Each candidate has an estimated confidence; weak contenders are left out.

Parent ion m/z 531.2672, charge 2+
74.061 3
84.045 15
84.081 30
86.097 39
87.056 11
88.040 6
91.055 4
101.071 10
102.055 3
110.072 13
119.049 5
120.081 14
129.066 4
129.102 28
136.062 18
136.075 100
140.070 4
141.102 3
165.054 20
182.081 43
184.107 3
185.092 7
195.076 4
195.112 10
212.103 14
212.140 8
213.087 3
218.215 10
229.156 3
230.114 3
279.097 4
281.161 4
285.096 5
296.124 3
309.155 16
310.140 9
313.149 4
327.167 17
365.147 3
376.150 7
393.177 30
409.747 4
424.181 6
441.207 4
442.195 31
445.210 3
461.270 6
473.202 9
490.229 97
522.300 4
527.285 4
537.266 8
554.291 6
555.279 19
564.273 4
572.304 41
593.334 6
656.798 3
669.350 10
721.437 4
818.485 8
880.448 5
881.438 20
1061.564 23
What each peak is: 84.045 immonium Q-NH3, 84.081 immonium K-NH3, 86.097 immonium L/I, 87.056 immonium N, 88.040 immonium D, 101.071 immonium Q, 136.075 immonium Y, 182.081 y1, 184.107 internal PN-CO, 195.112 internal PP, 212.103 internal PN, 279.097 y2-NH3, 296.124 y2, 309.155 internal PPN, 313.149 b3-H2O, 376.150 y3-NH3, 393.177 y3, 473.202 y4-NH3, 490.229 y4, 554.291 b5-H2O, 555.279 b5-NH3, 572.304 b5, 669.350 b6, 880.448 b8
Candidates:
#1 KSDLQPPNY, probable, 95%
Modifications: none; Calculated mass: 1060.5189 Da; Error: +0.9 ppm; Explained intensity: 62%; Cleavages seen: 4 of 8; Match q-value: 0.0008; Species: Homo sapiens; Precursor neutral mass: 1060.520 Da; Order taken from the database: K1-Q5

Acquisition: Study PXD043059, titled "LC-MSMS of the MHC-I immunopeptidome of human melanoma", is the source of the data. Sampled organism(s): Homo sapiens. Sample conditions: extract: MHC class I immunoprecipitated peptides. The workflow contained no protease digestion step. The mass spectrometer was orbitrap.